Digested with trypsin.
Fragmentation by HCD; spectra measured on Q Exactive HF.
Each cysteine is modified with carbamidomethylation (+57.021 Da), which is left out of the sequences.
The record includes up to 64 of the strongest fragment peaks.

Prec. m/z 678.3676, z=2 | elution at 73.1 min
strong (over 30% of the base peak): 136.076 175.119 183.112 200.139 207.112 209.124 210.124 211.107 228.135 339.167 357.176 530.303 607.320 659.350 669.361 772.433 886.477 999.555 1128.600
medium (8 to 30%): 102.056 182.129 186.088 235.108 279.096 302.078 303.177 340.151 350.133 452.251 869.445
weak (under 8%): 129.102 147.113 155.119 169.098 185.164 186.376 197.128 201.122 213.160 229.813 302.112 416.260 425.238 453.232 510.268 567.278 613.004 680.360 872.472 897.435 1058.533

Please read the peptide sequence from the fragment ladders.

From precursor m/z 678.3676 and charge 2+, the neutral mass comes to 1354.721 Da.

y ions in order from the C-terminus, measured from water plus a proton (19.018):
y1 175.119: +156.101 = R
y2 303.177: +128.058 = Q
y3 416.260: +113.083 = L/I
y4 530.303: +114.043 = N
y5 659.350: +129.047 = E
y6 772.433: +113.083 = L/I
y7 886.477: +114.044 = N
y8 999.555: +113.078 = L/I
y9 1128.600: +129.045 = E
Interval from the last y ion to the full peptide (MH+): 227.13 = a gap (could be A + R, or L/I + N, or Q + V, in either order)

The b ions, taken from the N-terminus, build up from a proton (1.007):
b2 228.135: +227.128 = a gap (could be A + R, or L/I + N, or Q + V, in either order)
b3 357.176: +129.041 = E

The steps fix <gap 227.128>ELNLENLQR, where a mass stands for residues that they leave open. L = Leu or Ile.

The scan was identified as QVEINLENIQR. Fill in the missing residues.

QV accounts for the 227.128 gap (calc. 227.127).
Its calculated mass is 1354.720 Da, and the precursor gives 1354.721.

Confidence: confident, 99%
Matched peaks:
102.056  imm(E)
175.119  y1
200.139  a2
210.124  b2-H2O
211.107  b2-NH3
228.135  b2
303.177  y2
339.167  b3-H2O
340.151  b3-NH3
357.176  b3
416.260  y3
452.251  b4-H2O
453.232  b4-NH3
530.303  y4
567.278  b5-NH3
659.350  y5
669.361  parent-H2O++
680.360  b6-NH3
772.433  y6
869.445  y7-NH3
886.477  y7
999.555  y8
1128.600  y9